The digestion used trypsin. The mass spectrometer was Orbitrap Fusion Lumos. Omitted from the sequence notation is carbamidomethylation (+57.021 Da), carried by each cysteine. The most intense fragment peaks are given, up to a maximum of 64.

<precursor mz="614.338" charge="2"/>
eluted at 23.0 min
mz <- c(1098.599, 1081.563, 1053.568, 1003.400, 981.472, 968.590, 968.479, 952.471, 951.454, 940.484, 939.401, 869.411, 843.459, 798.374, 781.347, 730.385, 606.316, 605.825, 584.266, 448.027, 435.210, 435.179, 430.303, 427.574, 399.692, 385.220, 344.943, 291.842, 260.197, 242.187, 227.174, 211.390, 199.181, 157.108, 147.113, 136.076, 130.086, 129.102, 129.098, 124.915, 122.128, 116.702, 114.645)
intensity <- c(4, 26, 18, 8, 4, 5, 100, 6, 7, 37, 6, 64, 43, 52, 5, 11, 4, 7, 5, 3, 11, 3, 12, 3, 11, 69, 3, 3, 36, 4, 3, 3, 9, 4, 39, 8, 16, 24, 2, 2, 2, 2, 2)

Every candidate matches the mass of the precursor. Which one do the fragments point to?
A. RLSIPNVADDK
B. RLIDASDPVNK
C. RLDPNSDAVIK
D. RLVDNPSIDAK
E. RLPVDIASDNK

Answer C: RLDPNSDAVIK. Number of matched b and y ions: 2 for A, 3 for B, 11 for C, 2 for D and 2 for E.

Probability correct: 99%
Peak labels:
129.102: y(1)-H2O
130.086: y(1)-NH3
147.113: y(1)
242.187: y(2)-H2O
260.197: y(2)
385.220: b(3)
399.692: b(7)^2
430.303: y(4)
435.210: b(8)^2
584.266: internal PNSDAV
605.825: parent-NH3^2
781.347: b(7)-NH3
798.374: b(7)
843.459: y(8)
869.411: b(8)
940.484: a(9)
951.454: b(9)-NH3
968.479: b(9)
1053.568: y(10)-H2O
1081.563: b(10)